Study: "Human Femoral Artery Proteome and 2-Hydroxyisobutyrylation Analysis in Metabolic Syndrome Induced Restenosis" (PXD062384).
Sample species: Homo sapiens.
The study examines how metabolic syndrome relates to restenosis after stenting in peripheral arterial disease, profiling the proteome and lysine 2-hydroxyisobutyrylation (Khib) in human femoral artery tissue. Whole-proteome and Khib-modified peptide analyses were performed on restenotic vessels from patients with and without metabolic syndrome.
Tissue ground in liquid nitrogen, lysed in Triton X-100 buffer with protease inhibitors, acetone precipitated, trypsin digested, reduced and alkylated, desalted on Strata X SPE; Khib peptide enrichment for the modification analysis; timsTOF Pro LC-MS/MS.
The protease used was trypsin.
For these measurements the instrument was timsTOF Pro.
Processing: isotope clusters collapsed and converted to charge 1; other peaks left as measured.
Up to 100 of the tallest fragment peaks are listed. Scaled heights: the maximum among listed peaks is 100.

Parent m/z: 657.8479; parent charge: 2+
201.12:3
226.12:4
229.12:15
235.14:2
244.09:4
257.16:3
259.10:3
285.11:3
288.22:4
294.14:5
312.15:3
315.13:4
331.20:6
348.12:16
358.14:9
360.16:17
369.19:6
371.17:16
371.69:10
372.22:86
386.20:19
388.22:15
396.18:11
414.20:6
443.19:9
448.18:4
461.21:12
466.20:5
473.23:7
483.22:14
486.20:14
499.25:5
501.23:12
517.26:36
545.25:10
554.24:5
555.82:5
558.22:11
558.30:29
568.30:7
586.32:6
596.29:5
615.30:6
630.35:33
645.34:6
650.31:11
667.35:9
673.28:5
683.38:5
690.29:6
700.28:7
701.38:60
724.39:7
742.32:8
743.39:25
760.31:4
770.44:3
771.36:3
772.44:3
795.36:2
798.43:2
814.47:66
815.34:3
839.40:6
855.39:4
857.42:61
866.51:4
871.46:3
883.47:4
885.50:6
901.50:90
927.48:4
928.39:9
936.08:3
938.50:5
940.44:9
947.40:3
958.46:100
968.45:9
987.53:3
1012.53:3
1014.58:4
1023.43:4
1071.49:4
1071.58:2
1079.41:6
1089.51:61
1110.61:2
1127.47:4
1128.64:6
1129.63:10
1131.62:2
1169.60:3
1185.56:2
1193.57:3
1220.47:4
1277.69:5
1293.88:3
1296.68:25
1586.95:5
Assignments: b3 (244.09); y3 (331.20); a5 (386.20); y4 (388.22); b5-H2O (396.18); b5 (414.20); a6 (473.23); b6-H2O (483.22); y5-H2O (499.25); b6 (501.23); y5 (517.26); y12-H2O²⁺ (555.82); b7-H2O (596.29); y6 (630.35); b8-H2O (667.35); y7-H2O (683.38); y7 (701.38); a9 (770.44); b9 (798.43); y8 (814.47); y9-H2O (883.47); y9 (901.50); b10 (927.48); y10 (1014.58); y12-H2O (1110.61); y12 (1128.64)
Peptide call: GEGGLSLAIEGPSK (prob. 99%)
Chemical formula: C56H95N15O21; Calculated monoisotopic mass: 1313.6827 Da; Error: -1.1 ppm; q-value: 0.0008; Protein: Filamin-A (FLNA, P21333); Location: 1894-1907; Species: Homo sapiens; Cleavage: one end was not made by the enzyme; Residues whose order the peaks leave open: G1-E2, P12-K14